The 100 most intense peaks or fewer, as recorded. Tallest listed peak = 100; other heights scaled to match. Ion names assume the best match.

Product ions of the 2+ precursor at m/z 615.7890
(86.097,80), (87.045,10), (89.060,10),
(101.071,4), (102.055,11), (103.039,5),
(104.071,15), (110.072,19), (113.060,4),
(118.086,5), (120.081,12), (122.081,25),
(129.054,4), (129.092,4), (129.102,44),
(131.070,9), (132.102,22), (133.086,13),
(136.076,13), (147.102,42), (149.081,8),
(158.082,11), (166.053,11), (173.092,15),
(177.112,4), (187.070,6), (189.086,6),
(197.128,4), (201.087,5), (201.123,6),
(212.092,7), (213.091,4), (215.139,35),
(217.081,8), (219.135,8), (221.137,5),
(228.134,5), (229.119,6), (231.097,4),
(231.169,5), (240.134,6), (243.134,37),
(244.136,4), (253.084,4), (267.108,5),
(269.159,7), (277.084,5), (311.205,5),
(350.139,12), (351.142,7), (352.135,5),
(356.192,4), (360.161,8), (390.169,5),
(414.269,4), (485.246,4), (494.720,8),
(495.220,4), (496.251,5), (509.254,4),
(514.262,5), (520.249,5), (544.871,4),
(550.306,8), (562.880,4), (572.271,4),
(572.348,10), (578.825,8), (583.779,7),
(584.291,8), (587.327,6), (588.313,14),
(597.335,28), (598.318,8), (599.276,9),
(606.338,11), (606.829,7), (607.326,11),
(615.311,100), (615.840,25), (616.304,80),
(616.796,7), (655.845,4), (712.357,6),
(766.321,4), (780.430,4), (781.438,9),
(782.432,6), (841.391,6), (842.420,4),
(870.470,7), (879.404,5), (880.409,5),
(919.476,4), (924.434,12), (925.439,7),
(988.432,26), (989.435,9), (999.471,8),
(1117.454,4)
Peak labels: 132.102 is y1 +L | 219.135 is y2 +S | 356.192 is y3 +H | 599.276 is y5 +NE | 712.357 is y6 +L | 841.391 is y7 +E | 988.432 is y8 +M[Oxidation] | 494.720 is y8++ | 243.134 is b2 +LE | 390.169 is b3 +M[Oxidation] | 201.123 is y2-H2O | 924.434 is y8-CH4SO | 215.139 is a2 | 86.097 is immonium L/I | 102.055 is immonium E | 110.072 is immonium H | 244.136 is b2 iso1 | 495.220 is y8++ iso1 | 925.439 is y8-CH4SO iso1 | 989.435 is y8 iso1
Putative peptide: LEM[Oxidation]ELNEHSL, probability 0.99
PTMs: oxidation on M3; Elemental formula: C51H83N13O20S; Theoretical neutral mass: 1229.5598 Da; Precursor error: +3.0 ppm; Backbone bonds with an ion: 7 of 9; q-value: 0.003; Species: Homo sapiens; Observed mass: 1229.563 Da; Order taken from the database: L1-E2, N6-E7

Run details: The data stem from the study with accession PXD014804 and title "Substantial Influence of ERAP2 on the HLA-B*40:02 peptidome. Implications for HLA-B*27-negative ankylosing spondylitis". The analysed material came from Homo sapiens. Experimental condition: strain: HMy2.C1R transfected with HLA-B*40:02; material: B lymphoblastoid cells; extract: HLA class I-bound peptides (W6/32 immunoaffinity, acid elution). Digestion: none; peptides measured without protease treatment. Instrument: Q Exactive; fragmentation: HCD.